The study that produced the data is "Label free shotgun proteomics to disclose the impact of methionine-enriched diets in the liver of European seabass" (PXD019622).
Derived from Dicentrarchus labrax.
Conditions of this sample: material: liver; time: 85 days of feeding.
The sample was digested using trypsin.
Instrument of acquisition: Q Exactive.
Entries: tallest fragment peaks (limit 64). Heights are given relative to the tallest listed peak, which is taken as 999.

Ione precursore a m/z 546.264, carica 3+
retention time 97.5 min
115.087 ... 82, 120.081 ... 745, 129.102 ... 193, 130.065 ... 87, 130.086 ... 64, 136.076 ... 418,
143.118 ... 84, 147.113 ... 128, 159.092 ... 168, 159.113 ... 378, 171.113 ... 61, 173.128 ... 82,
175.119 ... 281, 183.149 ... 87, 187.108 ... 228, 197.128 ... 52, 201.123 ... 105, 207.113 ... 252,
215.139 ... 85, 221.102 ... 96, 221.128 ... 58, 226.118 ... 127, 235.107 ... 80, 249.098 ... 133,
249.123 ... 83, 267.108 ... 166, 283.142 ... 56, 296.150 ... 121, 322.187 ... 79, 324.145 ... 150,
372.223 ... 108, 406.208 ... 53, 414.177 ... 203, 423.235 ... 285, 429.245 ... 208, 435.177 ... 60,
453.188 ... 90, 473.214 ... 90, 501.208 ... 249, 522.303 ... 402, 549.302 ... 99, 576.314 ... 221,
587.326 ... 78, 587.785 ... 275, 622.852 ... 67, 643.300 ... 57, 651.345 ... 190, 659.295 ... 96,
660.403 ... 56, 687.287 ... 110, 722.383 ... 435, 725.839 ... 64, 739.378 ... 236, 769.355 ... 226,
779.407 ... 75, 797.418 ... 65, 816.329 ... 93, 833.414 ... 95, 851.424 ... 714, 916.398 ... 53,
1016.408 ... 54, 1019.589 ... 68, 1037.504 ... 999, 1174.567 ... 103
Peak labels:
m/z 120.081: F immonium
m/z 159.092: W immonium
m/z 159.113: a2
m/z 173.128: VT-CO internal
m/z 175.119: y1
m/z 187.108: b2
m/z 201.123: VT internal
m/z 207.113: SF-CO internal
m/z 221.128: TF-CO internal
m/z 235.107: SF internal
m/z 249.098: EH-H2O internal
m/z 249.123: TF internal
m/z 267.108: EH internal
m/z 296.150: HW-CO internal
m/z 322.187: y2
m/z 324.145: HW internal
m/z 406.208: y3-NH3
m/z 414.177: FEH internal
m/z 423.235: y3
m/z 435.177: EHW-H2O internal
m/z 453.188: EHW internal
m/z 501.208: SFEH internal
m/z 522.303: y4
m/z 587.785: y9(2+)
m/z 643.300: y10-H2O(2+)
m/z 651.345: y5
m/z 722.383: y6
m/z 725.839: y11(2+)
m/z 769.355: y12(2+)
m/z 833.414: y7-H2O
m/z 851.424: y7
m/z 1037.504: y8
m/z 1174.567: y9
ID: VSFEHWEAEVTFR (99%)
Matched intensity: 69%; Bond coverage: 11 of 12; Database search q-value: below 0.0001; Source protein: Lectin, mannose-binding, 1 (lman1, A0A8C4H2J1); Protein's organism: Dicentrarchus labrax; Observed mass: 1635.770 Da